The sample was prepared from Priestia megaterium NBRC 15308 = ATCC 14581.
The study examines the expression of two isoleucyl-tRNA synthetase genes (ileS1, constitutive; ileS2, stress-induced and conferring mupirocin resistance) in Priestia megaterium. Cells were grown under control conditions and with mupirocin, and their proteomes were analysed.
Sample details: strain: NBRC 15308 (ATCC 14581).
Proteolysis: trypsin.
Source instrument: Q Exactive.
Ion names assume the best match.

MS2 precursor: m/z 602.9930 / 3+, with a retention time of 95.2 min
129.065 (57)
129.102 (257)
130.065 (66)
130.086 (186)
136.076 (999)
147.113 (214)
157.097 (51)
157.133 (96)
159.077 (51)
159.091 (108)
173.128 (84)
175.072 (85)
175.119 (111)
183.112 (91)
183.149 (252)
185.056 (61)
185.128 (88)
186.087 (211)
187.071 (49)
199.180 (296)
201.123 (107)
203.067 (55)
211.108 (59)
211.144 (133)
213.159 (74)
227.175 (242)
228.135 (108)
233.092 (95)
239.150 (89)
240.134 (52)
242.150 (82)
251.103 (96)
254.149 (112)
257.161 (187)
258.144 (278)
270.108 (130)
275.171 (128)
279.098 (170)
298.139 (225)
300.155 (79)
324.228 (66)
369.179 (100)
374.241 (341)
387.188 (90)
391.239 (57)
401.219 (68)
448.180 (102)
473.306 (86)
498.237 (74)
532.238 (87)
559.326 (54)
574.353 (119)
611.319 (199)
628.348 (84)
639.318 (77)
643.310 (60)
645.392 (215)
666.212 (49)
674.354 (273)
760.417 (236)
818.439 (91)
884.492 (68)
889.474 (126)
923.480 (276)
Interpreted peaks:
y1 +K	147.113
y2 +Q	275.171
y3 +V	374.241
y4 +V	473.306
y5 +T	574.353
y6 +A	645.392
y7 +D	760.417
y8 +Y	923.480
b2 +IL	227.175
b5 +ANF	559.326
b6 +D	674.354
b8 +PI	884.492
y1-H2O	129.102
y1-NH3	130.086
y2-H2O	257.161
y2-NH3	258.144
a2	199.180
internal-LA-CO	157.133
internal-DA-CO	159.077
internal-TV-CO	173.128
internal-TV-H2O	183.112
internal-PI-CO	183.149
internal-LA	185.128
internal-AN	186.087
internal-DA	187.071
internal-TV	201.123
internal-PI	211.144
internal-VQ	228.135
internal-YD-CO	251.103
internal-YD	279.098
internal-DATV	387.188
internal-ANFD	448.180
immonium Y	136.076
Assignment: ILANFDPIYDATVVQK, secure, 99%
Formula: C84H131N19O25
Calculated mass: 1805.9564 Da
Mass error: +0.5 ppm
Matched intensity: 69%
Protein: Glutamyl-tRNA(Gln) amidotransferase subunit A (gatA, A0A0B6ATW1)
Species: Priestia megaterium
Precursor neutral mass: 1805.957 Da